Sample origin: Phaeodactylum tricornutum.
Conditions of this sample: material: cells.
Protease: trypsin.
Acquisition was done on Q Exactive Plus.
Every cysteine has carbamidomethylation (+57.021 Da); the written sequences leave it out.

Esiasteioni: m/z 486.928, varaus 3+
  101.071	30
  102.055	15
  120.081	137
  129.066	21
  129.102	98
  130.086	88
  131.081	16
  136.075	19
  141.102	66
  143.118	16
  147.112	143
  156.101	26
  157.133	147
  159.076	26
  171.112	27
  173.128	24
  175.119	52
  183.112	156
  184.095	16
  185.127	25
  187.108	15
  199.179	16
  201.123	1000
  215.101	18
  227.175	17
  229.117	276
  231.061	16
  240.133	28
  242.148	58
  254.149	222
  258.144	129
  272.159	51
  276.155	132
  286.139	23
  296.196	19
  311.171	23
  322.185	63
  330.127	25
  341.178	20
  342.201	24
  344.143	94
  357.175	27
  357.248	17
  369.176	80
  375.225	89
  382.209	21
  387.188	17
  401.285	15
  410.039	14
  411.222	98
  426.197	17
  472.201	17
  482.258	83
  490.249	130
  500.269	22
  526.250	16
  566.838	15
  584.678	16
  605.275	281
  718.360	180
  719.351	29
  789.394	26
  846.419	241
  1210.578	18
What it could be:
* DILSAIGALDDVEK - 99%
Mods: none
Elemental formula: C63H107N15O24
Calculated monoisotopic mass: 1457.7613 Da
Matched intensity: 80%
Bonds covered: 11 of 13
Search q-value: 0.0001
Precursor neutral mass: 1457.762 Da
Order not fixed by the main ion series: D1-I2, S4-A5
Fragment assignments:
101.07: internal-GA-CO
102.06: imm. E
129.07: internal-GA
129.10: y1-H2O
130.09: y1-NH3
131.08: internal-SA-CO
143.12: internal-IG-CO
147.11: y1
157.13: internal-AI-CO
159.08: internal-SA
171.11: internal-IG
185.13: internal-AI
187.11: internal-DV-CO
199.18: internal-IL-CO
201.12: a2
215.10: internal-DV
227.18: internal-IL
229.12: b2
231.06: internal-DD
242.15: internal-AIG
254.15: internal-LSA-H2O
258.14: y2-H2O
272.16: internal-LSA
276.16: y2
330.13: internal-DDV
342.20: b3
344.14: internal-LDD
357.18: internal-GALD
375.23: y3
411.22: b4-H2O
482.26: b5-H2O
490.25: y4
500.27: b5
605.28: y5
718.36: y6
789.39: y7
846.42: y8